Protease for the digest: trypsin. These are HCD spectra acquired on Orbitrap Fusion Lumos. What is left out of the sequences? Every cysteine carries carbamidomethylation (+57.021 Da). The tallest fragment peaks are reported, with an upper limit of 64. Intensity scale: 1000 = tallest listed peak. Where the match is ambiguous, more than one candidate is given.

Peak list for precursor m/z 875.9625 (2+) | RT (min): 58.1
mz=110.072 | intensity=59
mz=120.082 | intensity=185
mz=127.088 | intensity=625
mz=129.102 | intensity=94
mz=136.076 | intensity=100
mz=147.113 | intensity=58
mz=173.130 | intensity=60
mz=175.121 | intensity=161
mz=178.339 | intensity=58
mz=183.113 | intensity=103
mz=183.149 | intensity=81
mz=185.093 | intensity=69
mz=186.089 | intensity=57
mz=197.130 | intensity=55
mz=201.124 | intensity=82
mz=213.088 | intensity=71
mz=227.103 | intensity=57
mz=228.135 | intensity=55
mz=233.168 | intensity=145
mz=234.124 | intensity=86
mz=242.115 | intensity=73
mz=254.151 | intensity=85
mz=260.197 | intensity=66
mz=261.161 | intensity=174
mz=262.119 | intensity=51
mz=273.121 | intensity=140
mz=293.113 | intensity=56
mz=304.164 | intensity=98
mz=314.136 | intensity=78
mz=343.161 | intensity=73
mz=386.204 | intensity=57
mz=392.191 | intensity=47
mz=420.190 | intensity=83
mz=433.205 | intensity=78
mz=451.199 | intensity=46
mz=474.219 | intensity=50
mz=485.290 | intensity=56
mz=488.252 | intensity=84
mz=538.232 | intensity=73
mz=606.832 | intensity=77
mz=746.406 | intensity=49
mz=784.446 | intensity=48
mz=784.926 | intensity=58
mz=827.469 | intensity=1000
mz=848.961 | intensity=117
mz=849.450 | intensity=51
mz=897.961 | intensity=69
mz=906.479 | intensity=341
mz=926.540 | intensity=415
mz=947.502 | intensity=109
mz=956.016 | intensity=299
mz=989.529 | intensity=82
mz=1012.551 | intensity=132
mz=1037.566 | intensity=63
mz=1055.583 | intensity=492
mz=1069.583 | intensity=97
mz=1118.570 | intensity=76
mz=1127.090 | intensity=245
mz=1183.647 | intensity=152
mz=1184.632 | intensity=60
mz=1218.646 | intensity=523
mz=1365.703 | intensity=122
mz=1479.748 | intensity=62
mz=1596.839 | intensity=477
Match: ISANFYEVPLAIEER
P(correct): 99%
Not ruled out: none in contention
PTMs: none | Theoretical neutral mass: 1749.8938 Da | Mass error: +9.5 ppm | Intensity explained: 47% | Cleavages seen: 10 of 14 | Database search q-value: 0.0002 | Precursor neutral mass: 1749.910 Da
Ion assignments: 175.121: y1, 304.164: y2, 433.205: y3, 827.469: y7, 926.540: y8, 1055.583: y9, 1218.646: y10, 1365.703: y11, 1479.748: y12, 201.124: b2, 386.204: b4, 1037.566: y9-H2O, 183.113: b2-H2O, 254.151: b3-H2O, 173.130: a2, 186.089: AN internal, 197.130: VP internal, 234.124: NF-CO internal, 262.119: NF internal, 273.121: SAN internal, 293.113: YE internal, 420.190: SANF internal, 120.082: immonium F, 136.076: immonium Y